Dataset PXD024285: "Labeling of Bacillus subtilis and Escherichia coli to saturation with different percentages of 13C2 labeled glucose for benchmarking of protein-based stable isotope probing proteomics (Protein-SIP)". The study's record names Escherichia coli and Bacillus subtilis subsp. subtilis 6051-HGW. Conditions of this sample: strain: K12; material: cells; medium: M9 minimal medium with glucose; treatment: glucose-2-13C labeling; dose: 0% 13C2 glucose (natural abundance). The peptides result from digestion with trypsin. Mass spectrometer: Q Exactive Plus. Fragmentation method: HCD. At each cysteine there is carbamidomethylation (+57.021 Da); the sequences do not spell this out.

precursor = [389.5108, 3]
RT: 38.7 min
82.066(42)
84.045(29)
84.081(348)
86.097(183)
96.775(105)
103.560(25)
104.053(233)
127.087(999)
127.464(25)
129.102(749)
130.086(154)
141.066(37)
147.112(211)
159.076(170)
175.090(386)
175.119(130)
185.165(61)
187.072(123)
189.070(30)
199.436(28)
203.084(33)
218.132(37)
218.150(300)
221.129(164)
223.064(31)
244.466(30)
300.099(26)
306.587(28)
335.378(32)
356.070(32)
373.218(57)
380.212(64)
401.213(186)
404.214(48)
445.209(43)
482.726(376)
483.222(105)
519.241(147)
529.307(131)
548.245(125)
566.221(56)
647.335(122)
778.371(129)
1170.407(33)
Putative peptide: AMGEMKN[+0.9840]GEAK
Certainty: 99%
Molecular formula: C46H79N13O18S2
Calculated monoisotopic mass: 1165.5107 Da
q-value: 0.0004
Taxon: Escherichia coli
Neutral mass: 1165.511 Da
Order not shown by the fragments: G3-E4, G8-E9
Matched peaks: imm. E-H2O (84.045); imm. K-NH3 (84.081); imm. M (104.053); y1-H2O (129.102); y1-NH3 (130.086); y1 (147.112); a2 (175.090); b2 (203.084); y2 (218.150); y4 (404.214); y8-H2O^2 (445.209); y9^2 (482.726); y5 (519.241); y10^2 (548.245); y6 (647.335); y7 (778.371)